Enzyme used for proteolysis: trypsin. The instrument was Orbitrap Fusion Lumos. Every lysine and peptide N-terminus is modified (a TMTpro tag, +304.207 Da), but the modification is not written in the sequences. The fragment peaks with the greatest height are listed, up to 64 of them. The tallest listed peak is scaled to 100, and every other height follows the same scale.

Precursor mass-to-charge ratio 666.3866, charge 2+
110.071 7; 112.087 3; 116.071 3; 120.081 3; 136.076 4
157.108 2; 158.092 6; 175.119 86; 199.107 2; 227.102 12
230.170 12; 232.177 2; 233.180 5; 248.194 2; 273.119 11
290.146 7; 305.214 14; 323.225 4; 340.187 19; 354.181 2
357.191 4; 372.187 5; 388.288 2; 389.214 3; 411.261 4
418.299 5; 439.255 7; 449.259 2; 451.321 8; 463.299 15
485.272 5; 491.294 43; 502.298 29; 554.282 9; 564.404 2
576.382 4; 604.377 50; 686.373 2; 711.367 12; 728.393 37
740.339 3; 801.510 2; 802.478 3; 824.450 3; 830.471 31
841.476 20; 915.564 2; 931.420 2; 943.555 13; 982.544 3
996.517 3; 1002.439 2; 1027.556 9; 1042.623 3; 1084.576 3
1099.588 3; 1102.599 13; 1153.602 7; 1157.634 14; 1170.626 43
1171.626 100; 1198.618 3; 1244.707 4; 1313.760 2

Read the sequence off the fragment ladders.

The precursor's neutral mass is 1330.759 Da, given m/z 666.3866 and charge 2+.

y ladder from the C-terminus, baseline water + proton = 19.018:
y1 175.119: +156.101 = R
y2 290.146: +115.027 = D
y3 389.214: +99.068 = V
y4 502.298: +113.084 = L/I
y6 728.393: +226.095 = a gap consistent with E + P
y7 841.476: +113.083 = L/I
Remaining mass between the last y ion and MH+: 490.29 = W with the terminal +304.21

b series, read from the N-terminus, starting from a proton (1.007):
b1 491.294: +490.287 = W with the terminal +304.21
b2 604.377: +113.083 = L/I
b4 830.471: +226.094 = a gap consistent with E + P
b5 943.555: +113.084 = L/I
b6 1042.623: +99.068 = V
(MH+ - H2O) less the final b ion: 271.13 = a gap consistent with D + R

Sequence with mass gaps: WL(226.094 Da)LVDR. Leu and Ile weigh the same, so both are written L.

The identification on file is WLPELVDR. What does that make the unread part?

226.094 = PE (calculated 226.095)
Calculated mass 1330.757 Da; observed 1330.759 Da.

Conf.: secure, 99%
Assigned peaks:
* 175.119 = y1
* 290.146 = y2
* 389.214 = y3
* 502.298 = y4
* 728.393 = y6
* 841.476 = y7
* 491.294 = b1
* 604.377 = b2
* 830.471 = b4
* 943.555 = b5
* 1042.623 = b6
* 157.108 = y1-H2O
* 158.092 = y1-NH3
* 273.119 = y2-NH3
* 372.187 = y3-NH3
* 485.272 = y4-NH3
* 711.367 = y6-NH3
* 824.450 = y7-NH3
* 463.299 = a1
* 576.382 = a2
* 802.478 = a4
* 915.564 = a5
* 199.107 = int PE-CO
* 227.102 = int PE
* 340.187 = int LPE
* 439.255 = int PELV
* 554.282 = int PELVD
* 112.087 = immonium R-NH3
* 305.214 = tag ion